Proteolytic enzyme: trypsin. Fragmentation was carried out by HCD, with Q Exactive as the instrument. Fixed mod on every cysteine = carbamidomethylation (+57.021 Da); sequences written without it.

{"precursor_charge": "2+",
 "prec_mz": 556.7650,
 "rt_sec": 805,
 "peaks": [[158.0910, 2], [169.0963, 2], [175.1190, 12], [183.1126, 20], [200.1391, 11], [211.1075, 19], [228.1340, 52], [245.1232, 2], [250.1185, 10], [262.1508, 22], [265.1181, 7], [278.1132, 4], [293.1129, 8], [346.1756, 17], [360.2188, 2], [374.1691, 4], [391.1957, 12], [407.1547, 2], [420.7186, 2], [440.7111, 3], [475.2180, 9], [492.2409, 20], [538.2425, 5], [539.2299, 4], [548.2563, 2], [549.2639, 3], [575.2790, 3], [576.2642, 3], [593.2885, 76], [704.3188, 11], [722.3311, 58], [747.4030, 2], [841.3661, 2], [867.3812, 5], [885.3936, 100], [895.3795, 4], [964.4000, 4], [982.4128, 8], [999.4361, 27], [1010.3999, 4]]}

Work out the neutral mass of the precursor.
Multiplying (m/z − 1.00728) by 2 gives a neutral mass of 1111.515 Da.

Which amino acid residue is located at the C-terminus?
That is arginine (R).

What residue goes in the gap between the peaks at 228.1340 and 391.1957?
Difference 163.0617, in line with tyrosine (Y) (residue mass 163.0633).

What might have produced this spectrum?
LNYETTESR (confident)

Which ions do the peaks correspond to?
158.0910: y1-NH3, 175.1190: y1, 200.1391: a2, 211.1075: b2-NH3, 228.1340: b2, 245.1232: y2-NH3, 250.1185: int(NY-CO), 262.1508: y2, 265.1181: int(YE-CO), 278.1132: int(NY), 293.1129: int(YE), 374.1691: b3-NH3, 391.1957: b3, 407.1547: int(NYE), 475.2180: y4-NH3, 492.2409: y4, 548.2563: p-NH3++, 575.2790: y5-H2O, 576.2642: y5-NH3, 593.2885: y5, 704.3188: b6-H2O, 722.3311: b6, 867.3812: y7-H2O, 885.3936: y7, 982.4128: y8-NH3, 999.4361: y8

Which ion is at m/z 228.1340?
You are looking at b2 at m/z 228.1340, which corresponds to the first 2 residues (LN), charge 1+.

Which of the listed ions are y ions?
y1, y2, y4, y5, y7 and y8.

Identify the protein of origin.
U1 small nuclear ribonucleoprotein 70 kDa (LOC104228336, A0A1U7WWM7, Nicotiana sylvestris), residues 144 to 152 (not unique: other genes encoding it, 1).